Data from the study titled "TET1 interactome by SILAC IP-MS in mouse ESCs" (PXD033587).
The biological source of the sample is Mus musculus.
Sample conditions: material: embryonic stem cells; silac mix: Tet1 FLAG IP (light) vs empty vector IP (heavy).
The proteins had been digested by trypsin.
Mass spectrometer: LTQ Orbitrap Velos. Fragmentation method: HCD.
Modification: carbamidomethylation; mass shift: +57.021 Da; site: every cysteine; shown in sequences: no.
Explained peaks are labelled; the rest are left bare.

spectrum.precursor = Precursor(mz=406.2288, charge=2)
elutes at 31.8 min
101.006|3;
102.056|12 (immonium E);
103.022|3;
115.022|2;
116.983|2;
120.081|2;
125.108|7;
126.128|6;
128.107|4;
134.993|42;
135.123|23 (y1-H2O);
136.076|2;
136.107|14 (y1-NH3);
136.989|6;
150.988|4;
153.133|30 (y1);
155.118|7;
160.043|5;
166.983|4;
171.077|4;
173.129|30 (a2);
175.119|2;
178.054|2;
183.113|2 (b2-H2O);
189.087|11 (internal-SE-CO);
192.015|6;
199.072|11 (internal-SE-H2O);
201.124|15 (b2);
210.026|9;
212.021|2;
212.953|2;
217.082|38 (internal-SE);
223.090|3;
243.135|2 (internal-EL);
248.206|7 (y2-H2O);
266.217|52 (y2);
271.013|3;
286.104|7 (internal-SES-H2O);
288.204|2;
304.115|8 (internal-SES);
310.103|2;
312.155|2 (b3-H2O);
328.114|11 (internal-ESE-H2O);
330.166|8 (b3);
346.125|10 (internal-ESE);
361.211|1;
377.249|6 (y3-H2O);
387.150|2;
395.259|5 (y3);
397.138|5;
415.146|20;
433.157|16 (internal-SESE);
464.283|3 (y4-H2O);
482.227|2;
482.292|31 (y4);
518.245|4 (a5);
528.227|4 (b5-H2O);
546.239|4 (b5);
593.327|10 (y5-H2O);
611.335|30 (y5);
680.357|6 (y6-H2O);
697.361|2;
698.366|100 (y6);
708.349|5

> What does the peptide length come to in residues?
Residue count: 7.

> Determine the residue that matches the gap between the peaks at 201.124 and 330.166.
The spacing of 129.042 matches glutamate (E), whose residue mass is 129.043.

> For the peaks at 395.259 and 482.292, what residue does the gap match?
The gap comes to 87.033. The residue that fits is serine (S), residue mass 87.032.

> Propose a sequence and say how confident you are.
LSESELK(+6) - very strong

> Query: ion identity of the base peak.
m/z 698.366 is labelled y6, which refers to the last 6 residues (SESELK), charge 1+.

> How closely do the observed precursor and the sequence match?
The calculated m/z comes out at 406.2288, for an error of 0.0 ppm.